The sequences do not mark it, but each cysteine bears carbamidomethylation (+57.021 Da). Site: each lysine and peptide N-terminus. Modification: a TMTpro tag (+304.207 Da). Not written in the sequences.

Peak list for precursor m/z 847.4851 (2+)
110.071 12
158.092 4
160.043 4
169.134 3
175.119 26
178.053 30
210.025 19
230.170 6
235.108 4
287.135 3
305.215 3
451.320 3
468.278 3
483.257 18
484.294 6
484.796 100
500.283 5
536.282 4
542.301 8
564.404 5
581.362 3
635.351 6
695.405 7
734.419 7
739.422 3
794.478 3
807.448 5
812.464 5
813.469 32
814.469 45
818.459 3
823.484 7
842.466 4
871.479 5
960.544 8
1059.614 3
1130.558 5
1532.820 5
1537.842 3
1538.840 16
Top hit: ACVVHGSDLK 90%
Modifications: only the fixed ones
Formula: C61[13C]14H126N16[15N]4O21S
Theoretical neutral mass: 1692.9478 Da
Error: +4.6 ppm
Explained intensity: 15%
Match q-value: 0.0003
Residues whose order the peaks leave open: A1-C2, G6-D8
Identified fragments: immonium H = 110.071, y(6) = 960.544, y(5) = 823.484, b(4) = 734.419, b(3) = 635.351, y(2) = 564.404, b(5) = 871.479, b(8) = 1130.558, b(2) = 536.282, y(1) = 451.320, intact tag = 305.215, y(7) = 1059.614

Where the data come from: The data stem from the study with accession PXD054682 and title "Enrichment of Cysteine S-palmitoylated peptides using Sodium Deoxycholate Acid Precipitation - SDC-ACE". Species in the dataset: Acyrthosiphon pisum and Mus musculus. Recorded for this sample: material: tissue membrane protein fraction (pooled TMT mix of six tissues); tmt channels: kidney, heart, brain, liver, brown adipose tissue, white adipose tissue (2 replicates each), tissue mixture; extract: SDC-ACE enriched de-palmitoylated peptides; method: TMTpro labelling, high pH RP fractionation, Orbitrap Exploris 480, HCD; fraction: high pH fraction 05. Protein cleavage by trypsin. Fragmentation used: HCD.